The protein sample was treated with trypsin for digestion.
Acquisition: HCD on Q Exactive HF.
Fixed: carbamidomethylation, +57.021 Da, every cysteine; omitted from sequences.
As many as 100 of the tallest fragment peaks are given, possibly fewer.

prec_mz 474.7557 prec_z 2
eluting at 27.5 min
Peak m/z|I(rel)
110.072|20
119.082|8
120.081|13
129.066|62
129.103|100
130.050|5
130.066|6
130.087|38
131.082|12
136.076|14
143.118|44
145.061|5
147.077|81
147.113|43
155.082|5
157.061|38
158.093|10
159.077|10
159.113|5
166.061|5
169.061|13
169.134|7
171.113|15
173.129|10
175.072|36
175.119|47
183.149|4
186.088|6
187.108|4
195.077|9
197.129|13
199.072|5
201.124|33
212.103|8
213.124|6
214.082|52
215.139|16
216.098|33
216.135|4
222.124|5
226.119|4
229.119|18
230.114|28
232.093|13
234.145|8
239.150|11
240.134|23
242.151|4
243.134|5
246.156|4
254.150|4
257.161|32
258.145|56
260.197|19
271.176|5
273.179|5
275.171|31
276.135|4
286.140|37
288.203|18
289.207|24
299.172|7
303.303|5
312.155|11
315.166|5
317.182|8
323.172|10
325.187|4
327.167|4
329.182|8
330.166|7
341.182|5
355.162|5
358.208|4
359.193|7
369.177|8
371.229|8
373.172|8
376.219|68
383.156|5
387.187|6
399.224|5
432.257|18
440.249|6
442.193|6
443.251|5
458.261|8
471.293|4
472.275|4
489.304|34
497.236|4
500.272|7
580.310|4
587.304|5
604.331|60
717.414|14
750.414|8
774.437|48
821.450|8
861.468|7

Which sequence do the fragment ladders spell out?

The precursor sits at m/z 474.7557 with charge 2+, so the neutral mass is 947.497 Da.

y ladder, starting at 19.018 for water plus a proton, read from the C-terminus:
y1 147.113: +128.095 = K
y2 275.171: +128.058 = Q
y3 376.219: +101.048 = T
y4 489.304: +113.085 = L/I
y5 604.331: +115.027 = D
y6 717.414: +113.083 = L/I
y7 774.437: +57.023 = G
y8 861.468: +87.031 = S
Last y -> MH+ (whole peptide): 87.04 = S

The b ions, taken from the N-terminus, build up from a proton (1.007):
b2 175.072: +174.065 = maybe S + S
b3 232.093: +57.021 = G

The spectrum matches SSGLDITQK, whose calculated mass is 947.492 Da. The ladders do not distinguish L from I.

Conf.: 99%
Interpreted peaks: 129.103 y1-H2O, 147.077 a2, 376.219 y3, 604.331 y5, 258.145 y2-NH3, 214.082 b3-H2O, 774.437 y7, 147.113 y1, 130.087 y1-NH3, 157.061 b2-H2O, 286.140 int(GLD), 175.072 b2, 489.304 y4, 257.161 y2-H2O, 275.171 y2, 717.414 y6, 232.093 b3, 312.155 int(DIT-H2O), 373.172 int(SGLD), 330.166 int(DIT), 359.193 y3-NH3, 861.468 y8, 442.193 b5-H2O, 587.304 y5-NH3, 443.251 int(LDIT), 399.224 int(GLDI), 327.167 b4-H2O, 471.293 y4-H2O, 472.275 y4-NH3, 358.208 y3-H2O